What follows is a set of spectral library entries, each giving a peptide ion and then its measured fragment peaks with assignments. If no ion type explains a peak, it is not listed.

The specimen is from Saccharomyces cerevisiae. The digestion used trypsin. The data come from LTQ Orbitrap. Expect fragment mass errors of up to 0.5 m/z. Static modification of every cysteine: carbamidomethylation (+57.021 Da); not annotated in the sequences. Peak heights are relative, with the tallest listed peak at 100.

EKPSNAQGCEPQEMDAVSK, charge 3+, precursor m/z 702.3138
234.19  6 y2
240.15  11 b2-H2O
404.30  8 y4
502.94  100 y9²⁺
519.33  10 y5
650.25  16 y6
651.36  4 y6 iso1
675.76  14 y12²⁺
719.46  8 b13-H2O²⁺
737.33  14 b7-H2O
779.34  19 y7
780.35  5 y7 iso1
851.27  3 b15²⁺
907.34  7 y8
924.42  51 y17²⁺
936.61  9 b17²⁺
1004.45  55 y9
1005.45  18 y9 iso1
1083.39  22 b10-H2O
1084.41  10 b10-H2O iso1
1101.32  18 b10
1102.43  10 b10 iso1
1133.60  8 y10
1350.62  4 y12
Estimated confidence: almost certain

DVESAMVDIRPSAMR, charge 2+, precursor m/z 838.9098
416.03  100 y7²⁺
484.28  7 b5-H2O
485.31  2 b5-H2O iso1
502.36  4 b5
561.40  28 y5
562.38  6 y5 iso1
615.34  7 b6-H2O
616.31  2 b6-H2O iso1
633.24  13 b6
634.36  3 b6 iso1
667.68  44 y12²⁺
714.47  6 b7-H2O
715.34  2 b7-H2O iso1
717.47  5 y6
732.24  16 b7 or y13²⁺
781.47  58 y14²⁺
812.58  18 y7-H2O
829.90  26 p-H2O²⁺
928.61  7 y8-NH3
929.63  3 y8-NH3 iso1
945.61  4 y8
946.69  2 y8 iso1
1027.55  5 y9-NH3
1028.60  3 y9-NH3 iso1
1116.64  13 b10
1117.69  5 b10 iso1
1158.60  5 y10-NH3
1159.75  3 y10-NH3 iso1
1502.64  6 b14
1503.82  5 b14 iso1
Estimated confidence: almost certain

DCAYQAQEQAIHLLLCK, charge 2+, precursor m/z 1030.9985
307.20  7 y2
347.11  8 b3
420.23  18 y3
533.47  14 y4
534.32  6 y4 iso1
638.13  6 b5
646.44  15 y5
691.37  5 b6-H2O
709.25  11 b6
776.57  5 y13²⁺
783.44  57 y6
784.59  14 y6 iso1
820.21  6 b7-NH3
837.30  9 b7
858.18  29 y14²⁺
893.66  22 y15²⁺
896.49  19 y7
897.60  7 y7 iso1
949.37  10 b8-NH3
967.56  36 y8
968.68  7 y8 iso1
973.76  100 y16²⁺
1077.65  5 y9-H2O
1078.60  15 y9-NH3
1079.57  5 y9-NH3 iso1
1095.51  22 y9
1096.60  6 y9 iso1
1165.56  9 b10
1206.59  10 y10-H2O
1207.78  5 y10-H2O iso1
1224.66  31 y10
1225.73  17 y10 iso1
1278.51  13 b11
1335.76  17 y11-NH3
1336.75  10 y11-NH3 iso1
1352.82  26 y11
1353.96  8 y11 iso1
1406.64  5 y12-NH3
1415.60  17 b12
1416.71  11 b12 iso1
1423.81  44 y12
1424.71  23 y12 iso1
1528.68  25 b13
1529.76  17 b13 iso1
1534.82  8 y13-NH3
1551.78  15 y13
1552.81  6 y13 iso1
1641.64  33 b14
1642.63  24 b14 iso1
1754.84  35 b15
1755.85  16 b15 iso1
Estimated confidence: almost certain